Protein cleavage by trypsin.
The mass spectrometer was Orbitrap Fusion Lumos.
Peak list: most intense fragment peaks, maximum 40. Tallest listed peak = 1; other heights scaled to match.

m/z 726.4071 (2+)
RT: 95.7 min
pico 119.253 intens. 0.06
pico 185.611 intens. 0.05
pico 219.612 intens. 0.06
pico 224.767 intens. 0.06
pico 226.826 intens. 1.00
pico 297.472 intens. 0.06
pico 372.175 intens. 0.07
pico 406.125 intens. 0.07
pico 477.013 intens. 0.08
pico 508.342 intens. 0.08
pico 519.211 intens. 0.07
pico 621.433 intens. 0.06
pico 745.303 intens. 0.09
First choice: (ac)-M(ox)TDIAQLLGK(tmtpro)
Chance of being right: 90%
Competing matches: n/a
Modifications: acetylation on the N-terminus, oxidation on M1 and a TMTpro tag on K10; Formula: C57[13C]7H111N13[15N]2O20S; Theoretical neutral mass: 1450.8026 Da
Identified fragments: 508.342 y2+, 621.433 y3+, 406.125 b3+, 519.211 b4+